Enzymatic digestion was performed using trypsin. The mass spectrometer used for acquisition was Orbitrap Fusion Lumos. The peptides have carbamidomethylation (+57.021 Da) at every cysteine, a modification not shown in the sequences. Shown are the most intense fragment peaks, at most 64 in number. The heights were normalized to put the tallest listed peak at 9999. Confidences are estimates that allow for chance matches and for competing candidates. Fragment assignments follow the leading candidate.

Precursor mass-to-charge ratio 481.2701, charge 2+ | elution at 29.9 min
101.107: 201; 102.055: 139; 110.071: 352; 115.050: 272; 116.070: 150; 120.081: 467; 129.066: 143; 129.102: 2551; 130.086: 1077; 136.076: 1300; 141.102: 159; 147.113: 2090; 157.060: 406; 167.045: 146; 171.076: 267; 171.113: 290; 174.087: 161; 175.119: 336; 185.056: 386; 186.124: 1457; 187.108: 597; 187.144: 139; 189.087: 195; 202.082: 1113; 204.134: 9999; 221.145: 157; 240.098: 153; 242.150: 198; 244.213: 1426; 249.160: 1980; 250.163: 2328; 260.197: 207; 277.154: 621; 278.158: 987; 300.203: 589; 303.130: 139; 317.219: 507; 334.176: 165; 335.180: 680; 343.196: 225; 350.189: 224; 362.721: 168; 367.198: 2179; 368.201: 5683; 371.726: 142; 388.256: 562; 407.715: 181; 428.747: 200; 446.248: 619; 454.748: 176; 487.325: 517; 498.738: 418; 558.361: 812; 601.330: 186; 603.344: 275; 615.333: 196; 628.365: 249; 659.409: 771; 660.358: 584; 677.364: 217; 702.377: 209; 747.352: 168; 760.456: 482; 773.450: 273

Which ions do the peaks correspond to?
y1 +K = 147.113, y2 +G = 204.134, y3 +I = 317.219, y4 +A = 388.256, y5 +V = 487.325, y6 +A = 558.361, y7 +T = 659.409, y8 +T = 760.456, b2 +SN = 202.082, b3 +T = 303.130, y1-H2O = 129.102, y1-NH3 = 130.086, y2-H2O = 186.124, y2-NH3 = 187.108, y8-H2O++ = 371.726, y9-H2O++ = 428.747, b2-NH3 = 185.056, a2 = 174.087, AVA internal = 242.150, TAVA internal = 343.196, imm K = 101.107

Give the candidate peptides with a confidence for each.
SNTTAVAIGK, 99%